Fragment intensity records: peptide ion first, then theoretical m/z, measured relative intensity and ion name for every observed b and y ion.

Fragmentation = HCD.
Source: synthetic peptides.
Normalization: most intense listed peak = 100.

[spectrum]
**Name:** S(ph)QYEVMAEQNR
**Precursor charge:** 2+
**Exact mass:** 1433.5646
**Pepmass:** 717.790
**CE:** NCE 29
#m/e	Intensity	label
175.119	5	y1
289.162	7	y2
296.064	19	b2
417.220	15	y3
459.128	17	b3
546.263	26	y4
570.261	3	y9 2+
588.170	8	b4
617.300	58	y5
687.239	2	b5
748.341	100	y6
847.409	69	y7
976.452	94	y8
1139.515	31	y9

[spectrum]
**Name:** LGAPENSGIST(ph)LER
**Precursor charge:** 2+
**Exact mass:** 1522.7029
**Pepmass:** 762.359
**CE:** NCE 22
#m/e	Intensity	label
171.113	4	b2
175.119	3	y1
242.150	4	b3
304.162	2	y2
417.246	2	y3
468.245	3	b5
582.288	3	b6
598.260	3	y4
641.787	100	y11 2+
669.320	4	b7
677.306	16	y12 2+
685.292	12	y5
705.817	4	y13 2+
798.376	2	y6
839.426	3	b9
855.397	8	y7
926.458	1	b10
942.429	6	y8
1056.472	4	y9
1185.515	2	y10
1282.568	6	y11

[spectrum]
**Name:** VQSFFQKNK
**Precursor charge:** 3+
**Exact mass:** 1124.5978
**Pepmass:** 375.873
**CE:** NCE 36
#m/e	Intensity	label
147.113	32	y1
228.134	22	b2
261.156	100	y2
315.166	14	b3
332.692	12	y5 2+
389.251	60	y3
406.227	6	y6 2+
517.309	26	y4
664.378	46	y5
811.446	8	y6
898.478	4	y7

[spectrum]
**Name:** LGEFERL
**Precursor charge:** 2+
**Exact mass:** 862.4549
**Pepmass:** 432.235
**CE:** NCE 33
#m/e	Intensity	label
132.102	3	y1
171.113	14	b2
288.203	10	y2
300.155	3	b3
417.246	9	y3
564.314	32	y4
693.357	23	y5
732.367	5	b6
750.378	100	y6

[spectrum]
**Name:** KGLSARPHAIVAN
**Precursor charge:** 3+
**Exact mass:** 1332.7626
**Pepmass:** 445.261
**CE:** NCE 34
#m/e	Intensity	label
133.061	57	y1
186.124	2	b2
204.098	12	y2
299.208	2	b3
424.248	20	b8 2+
459.767	100	b9 2+
516.309	67	b10 2+
565.843	20	b11 2+
601.362	4	b12 2+
613.378	1	b6
847.490	1	b8
918.527	3	b9

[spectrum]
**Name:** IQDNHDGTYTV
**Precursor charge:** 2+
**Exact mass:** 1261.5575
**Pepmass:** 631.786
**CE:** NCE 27
#m/e	Intensity	label
118.086	18	y1
219.134	100	y2
242.150	28	b2
357.177	4	b3
382.197	5	y3
441.191	8	b8 2+
522.723	7	b9 2+
573.247	22	b10 2+
575.244	3	y10 2+
608.279	7	b5
723.306	10	b6
780.327	9	b7
792.352	4	y7
881.375	54	b8
906.395	4	y8
1021.422	37	y9
1044.438	74	b9
1145.486	15	b10
1149.481	9	y10

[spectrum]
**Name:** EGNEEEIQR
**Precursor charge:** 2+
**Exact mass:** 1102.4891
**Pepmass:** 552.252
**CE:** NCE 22
#m/e	Intensity	label
175.119	60	y1
187.071	6	b2
301.114	10	b3
303.178	96	y2
402.198	2	y6 2+
416.262	74	y3
430.157	14	b4
459.220	25	y7 2+
487.731	6	y8 2+
545.304	100	y4
559.199	8	b5
674.347	94	y5
688.242	6	b6
801.326	5	b7
803.389	29	y6
917.432	8	y7
929.385	5	b8
974.454	2	y8

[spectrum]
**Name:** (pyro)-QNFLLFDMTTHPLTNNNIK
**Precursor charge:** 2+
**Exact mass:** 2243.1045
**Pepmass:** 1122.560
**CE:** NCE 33
#m/e	Intensity	label
147.113	9	y1
226.082	2	b2
260.197	6	y2
373.151	100	b3
374.240	6	y3
486.235	97	b4
488.283	5	y4
525.788	2	y9 2+
599.319	39	b5
602.326	7	y5
626.836	1	y11 2+
692.356	4	y12 2+
703.373	11	y6
746.387	8	b6
749.870	2	y13 2+
816.457	4	y7
823.404	4	y14 2+
861.414	5	b7
879.946	4	y15 2+
913.510	56	y8
992.455	1	b8
1050.569	11	y9
1151.617	8	y10
1252.664	7	y11
1331.609	3	b11
1383.705	6	y12
1498.732	10	y13
1541.746	1	b13
1645.800	10	y14
1758.884	3	y15
1984.922	1	b17

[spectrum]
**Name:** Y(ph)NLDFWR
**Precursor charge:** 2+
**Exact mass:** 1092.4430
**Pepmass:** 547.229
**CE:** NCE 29
#m/e	Intensity	label
175.119	27	y1
358.080	71	b2
361.198	35	y2
471.164	16	b3
508.267	71	y3
586.191	4	b4
623.294	100	y4
733.259	2	b5
736.378	86	y5
850.421	16	y6

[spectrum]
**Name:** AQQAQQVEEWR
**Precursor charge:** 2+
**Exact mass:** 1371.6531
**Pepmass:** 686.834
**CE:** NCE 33
#m/e	Intensity	label
175.119	25	y1
200.103	95	b2
328.162	58	b3
361.198	58	y2
399.199	19	b4
490.241	32	y3
527.257	5	b5
587.286	1	y9 2+
619.283	59	y4
655.316	4	b6
718.352	53	y5
754.384	2	b7
846.410	57	y6
974.469	73	y7
1045.506	100	y8
1173.565	87	y9

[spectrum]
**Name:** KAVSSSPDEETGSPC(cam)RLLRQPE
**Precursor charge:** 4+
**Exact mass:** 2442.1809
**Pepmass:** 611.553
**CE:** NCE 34
#m/e	Intensity	label
148.060	6	y1
200.139	3	b2
245.113	13	y2
299.208	12	b3
386.240	7	b4
386.695	1	b8 2+
390.213	5	y9 3+
438.231	2	y11 3+
451.217	3	b9 2+
456.275	2	y7 2+
473.272	8	b5
515.738	2	b10 2+
529.273	3	y4
536.290	2	y8 2+
560.304	42	b6
566.262	2	b11 2+
584.816	34	y9 2+
628.332	18	y10 2+
628.635	11	y16 3+
642.357	3	y5
656.843	87	y11 2+
657.357	58	b7
707.367	100	y12 2+
755.441	2	y6
771.888	41	y13 2+
772.384	54	b8
836.410	18	y14 2+
893.923	13	y15 2+
901.426	11	b9
942.449	3	y16 2+
1030.469	4	b10

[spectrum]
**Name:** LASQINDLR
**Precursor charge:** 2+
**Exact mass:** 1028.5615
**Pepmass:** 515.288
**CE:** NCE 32
#m/e	Intensity	label
175.119	19	y1
185.128	55	b2
259.140	2	y4 2+
272.160	6	b3
288.203	75	y2
379.711	3	y6 2+
400.219	6	b4
403.230	5	y3
423.227	4	y7 2+
458.746	2	y8 2+
517.273	45	y4
630.357	88	y5
742.373	4	b7
758.416	25	y6
845.448	100	y7
916.485	38	y8

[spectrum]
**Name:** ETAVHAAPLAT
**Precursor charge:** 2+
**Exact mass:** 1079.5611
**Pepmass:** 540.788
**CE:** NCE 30
#m/e	Intensity	label
120.066	100	y1
191.103	32	y2
389.198	23	b8 2+
401.239	11	y4
445.740	9	b9 2+
481.259	26	b10 2+
538.262	12	b5
609.299	26	b6
680.336	83	b7
777.389	8	b8
890.473	51	b9
961.510	29	b10